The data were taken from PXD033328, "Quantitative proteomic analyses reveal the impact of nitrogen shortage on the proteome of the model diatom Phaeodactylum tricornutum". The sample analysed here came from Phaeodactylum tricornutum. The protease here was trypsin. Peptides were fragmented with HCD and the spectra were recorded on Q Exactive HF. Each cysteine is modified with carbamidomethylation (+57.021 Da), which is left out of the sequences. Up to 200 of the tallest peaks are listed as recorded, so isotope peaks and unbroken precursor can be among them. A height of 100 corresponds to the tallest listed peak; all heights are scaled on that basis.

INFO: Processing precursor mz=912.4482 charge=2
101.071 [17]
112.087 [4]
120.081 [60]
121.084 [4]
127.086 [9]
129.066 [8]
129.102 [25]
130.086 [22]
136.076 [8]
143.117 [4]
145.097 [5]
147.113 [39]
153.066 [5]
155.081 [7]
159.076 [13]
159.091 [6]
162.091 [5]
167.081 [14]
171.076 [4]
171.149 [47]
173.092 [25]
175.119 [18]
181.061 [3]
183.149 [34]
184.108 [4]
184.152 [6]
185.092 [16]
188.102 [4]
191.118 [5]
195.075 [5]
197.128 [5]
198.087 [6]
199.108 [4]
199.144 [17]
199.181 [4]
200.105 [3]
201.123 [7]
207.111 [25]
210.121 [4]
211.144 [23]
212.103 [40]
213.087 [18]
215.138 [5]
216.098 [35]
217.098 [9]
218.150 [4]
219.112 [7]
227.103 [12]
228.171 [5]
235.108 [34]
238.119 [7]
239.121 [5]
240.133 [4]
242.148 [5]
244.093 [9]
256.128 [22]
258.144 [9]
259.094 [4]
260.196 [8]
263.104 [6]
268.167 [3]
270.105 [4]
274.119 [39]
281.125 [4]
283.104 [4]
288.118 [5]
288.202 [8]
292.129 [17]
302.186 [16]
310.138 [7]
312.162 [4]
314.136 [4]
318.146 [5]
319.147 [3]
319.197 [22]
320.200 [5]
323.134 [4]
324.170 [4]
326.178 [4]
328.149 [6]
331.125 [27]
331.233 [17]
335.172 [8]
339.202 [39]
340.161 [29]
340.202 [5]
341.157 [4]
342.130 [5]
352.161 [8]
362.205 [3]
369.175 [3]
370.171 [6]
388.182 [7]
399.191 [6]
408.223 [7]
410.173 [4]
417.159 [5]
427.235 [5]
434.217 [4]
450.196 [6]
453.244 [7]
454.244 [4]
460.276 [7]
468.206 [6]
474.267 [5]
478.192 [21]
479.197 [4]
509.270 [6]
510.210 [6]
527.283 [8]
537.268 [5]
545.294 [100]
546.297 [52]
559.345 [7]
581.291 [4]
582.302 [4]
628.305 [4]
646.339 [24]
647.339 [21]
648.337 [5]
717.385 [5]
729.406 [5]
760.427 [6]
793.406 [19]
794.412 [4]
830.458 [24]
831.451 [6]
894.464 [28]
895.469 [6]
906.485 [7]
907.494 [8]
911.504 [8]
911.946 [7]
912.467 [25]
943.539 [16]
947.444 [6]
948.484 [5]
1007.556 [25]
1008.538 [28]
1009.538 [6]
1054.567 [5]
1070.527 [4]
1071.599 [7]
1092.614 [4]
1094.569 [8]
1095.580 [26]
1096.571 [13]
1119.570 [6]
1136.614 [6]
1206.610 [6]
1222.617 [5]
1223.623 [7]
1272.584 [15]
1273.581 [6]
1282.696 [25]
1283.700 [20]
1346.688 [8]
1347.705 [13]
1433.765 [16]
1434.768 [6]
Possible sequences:
1. FSGADPNQLTSM[Oxidation]VEALK, 99%
Molecular formula: C78H126N20O28S | Calculated monoisotopic mass: 1822.8771 Da | Mass error: +2.6 ppm | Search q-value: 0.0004 | Source protein: Thioredoxin domain-containing protein (PTTT1_LOCUS1721, A0A8J9SUH8) | Protein positions: 115-131 | Taxon: Phaeodactylum tricornutum | Observed mass: 1822.882 Da | Stretches of unproven order: F1-S2, A4-D5, P6-L9, S11-M12
Assignments: 120.08 [imm F]; 147.11 [y1]; 274.12 [b3-H2O]; 216.10 [int SGA]; 235.11 [b2]; 340.16 [int PNQ]; 894.46 [y8]; 331.13 [int SGAD]; 129.10 [y1-H2O]; 207.11 [a2]; 1282.70 [y12-CH4SO]; 830.46 [y8-CH4SO]; 130.09 [y1-NH3]; 478.19 [b5]; 1283.70 [y12-CH4SO 13C]; 793.41 [y7]; 101.07 [imm Q]; 331.23 [y3]; 292.13 [b3]; 943.54 [y9-CH4SO]; 217.10 [int SGA 13C]; 244.09 [int GAD]; 260.20 [y2]; 1346.69 [y12]; 460.28 [y4]; 453.24 [int PNQL]; 559.35 [y5]; 1071.60 [y10-CH4SO]; 895.47 [y8 13C]; 450.20 [a5]; 198.09 [int SGA-H2O]; 794.41 [y7 13C]; 454.24 [int PNQL 13C]; 479.20 [b5 13C]; 121.08 [imm F 13C]